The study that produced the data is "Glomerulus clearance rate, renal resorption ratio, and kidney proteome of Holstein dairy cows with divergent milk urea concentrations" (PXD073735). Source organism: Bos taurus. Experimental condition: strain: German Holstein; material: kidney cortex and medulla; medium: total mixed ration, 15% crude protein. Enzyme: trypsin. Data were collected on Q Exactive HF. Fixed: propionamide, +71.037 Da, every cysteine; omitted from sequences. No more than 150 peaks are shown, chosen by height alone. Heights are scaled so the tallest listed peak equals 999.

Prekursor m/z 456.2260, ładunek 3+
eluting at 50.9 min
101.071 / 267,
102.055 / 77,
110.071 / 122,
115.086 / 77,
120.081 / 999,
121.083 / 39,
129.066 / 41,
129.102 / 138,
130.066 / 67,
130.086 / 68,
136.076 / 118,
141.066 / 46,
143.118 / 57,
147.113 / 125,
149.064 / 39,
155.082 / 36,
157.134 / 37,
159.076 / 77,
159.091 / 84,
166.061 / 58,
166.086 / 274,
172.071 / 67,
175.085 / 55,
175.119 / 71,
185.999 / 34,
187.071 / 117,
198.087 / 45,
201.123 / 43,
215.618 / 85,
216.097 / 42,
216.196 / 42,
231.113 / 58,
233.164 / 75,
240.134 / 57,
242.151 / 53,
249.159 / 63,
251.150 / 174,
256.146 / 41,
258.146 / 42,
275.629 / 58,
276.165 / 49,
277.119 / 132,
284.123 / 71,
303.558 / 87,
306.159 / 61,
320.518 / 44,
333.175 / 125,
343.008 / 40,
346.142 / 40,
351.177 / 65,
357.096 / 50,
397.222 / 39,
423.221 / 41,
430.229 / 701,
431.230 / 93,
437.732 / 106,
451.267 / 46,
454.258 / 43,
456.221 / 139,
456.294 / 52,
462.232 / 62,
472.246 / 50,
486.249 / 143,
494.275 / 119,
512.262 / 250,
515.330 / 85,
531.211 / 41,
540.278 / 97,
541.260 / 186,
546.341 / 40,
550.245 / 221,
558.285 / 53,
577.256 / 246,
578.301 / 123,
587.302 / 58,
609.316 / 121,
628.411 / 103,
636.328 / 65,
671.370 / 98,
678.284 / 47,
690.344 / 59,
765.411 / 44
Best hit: GEQSFFLQPGEK (confidence 99%)
Formula: C62H91N15O20 | Monoisotopic mass: 1365.6565 Da | Mass error: -0.2 ppm | Cleavages seen: 6 of 11 | Protein match: Major vault protein (MVP, Q3SYU9) | Location: 304-315 | Measured neutral mass: 1365.656 Da | Order not shown by the fragments: G1-E2, Q3-F6, G10-E11
Peak annotations:
imm Q	101.071
imm E	102.055
imm F	120.081
imm F isotope	121.083
y1-H2O	129.102
y2-NH3^2+	130.066
y1-NH3	130.086
y1	147.113
a2	159.076
b2	187.071
y4^2+	215.618
y2-H2O	258.146
internal PGE	284.123
y3	333.175
y4	430.229
y4 isotope	431.230
y5-H2O	540.278
y5-NH3	541.260
y5	558.285
y6	671.370
b6-H2O	678.284